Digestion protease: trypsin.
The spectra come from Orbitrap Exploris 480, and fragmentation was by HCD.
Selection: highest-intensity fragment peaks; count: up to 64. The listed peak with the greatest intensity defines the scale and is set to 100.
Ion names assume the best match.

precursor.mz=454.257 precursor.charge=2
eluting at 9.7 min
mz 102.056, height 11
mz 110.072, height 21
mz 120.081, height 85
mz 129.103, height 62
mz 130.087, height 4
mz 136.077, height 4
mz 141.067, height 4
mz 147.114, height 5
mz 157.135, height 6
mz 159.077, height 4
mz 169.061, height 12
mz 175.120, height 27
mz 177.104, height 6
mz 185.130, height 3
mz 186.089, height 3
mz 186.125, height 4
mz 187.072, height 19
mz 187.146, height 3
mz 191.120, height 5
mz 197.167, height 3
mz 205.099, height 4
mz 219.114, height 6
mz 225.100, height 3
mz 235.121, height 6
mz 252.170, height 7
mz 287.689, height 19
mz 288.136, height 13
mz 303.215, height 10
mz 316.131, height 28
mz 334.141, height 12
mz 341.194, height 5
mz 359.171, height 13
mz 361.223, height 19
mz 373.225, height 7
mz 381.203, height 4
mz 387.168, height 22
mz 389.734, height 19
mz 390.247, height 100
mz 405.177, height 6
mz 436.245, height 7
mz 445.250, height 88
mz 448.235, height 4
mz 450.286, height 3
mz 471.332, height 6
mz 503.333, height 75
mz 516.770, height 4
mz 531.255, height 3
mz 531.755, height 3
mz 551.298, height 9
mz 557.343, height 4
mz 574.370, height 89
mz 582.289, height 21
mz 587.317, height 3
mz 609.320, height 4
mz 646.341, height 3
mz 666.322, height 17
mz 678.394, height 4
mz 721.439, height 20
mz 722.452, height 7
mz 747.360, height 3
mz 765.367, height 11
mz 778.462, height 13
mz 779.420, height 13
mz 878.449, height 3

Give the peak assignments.
y3: 390.247
y5: 574.370
precursor-H2O(2+): 445.250
imm(F): 120.081
y4: 503.333
b3-H2O: 316.131
y1: 175.120
b4-H2O: 387.168
y6: 721.439
b2: 187.072
y5(2+): 287.689
y6(2+): 361.223
y7(2+): 389.734
y7: 778.462
b3: 334.141
b2-H2O: 169.061
a1: 102.056
y2: 303.215
y4(2+): 252.170
y3-NH3: 373.225
b4: 405.177
internal FA: 219.114
internal AI-CO: 157.135
internal GF-CO: 177.104
internal FA-CO: 191.120
a2: 159.077
y5-NH3: 557.343
internal GF: 205.099
internal AI: 185.130

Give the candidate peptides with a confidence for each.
{"EGFAISKR": "secure, 99%"}

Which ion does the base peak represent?
That's y3 at m/z 390.247, in other words the last 3 residues (SKR), charge 1+.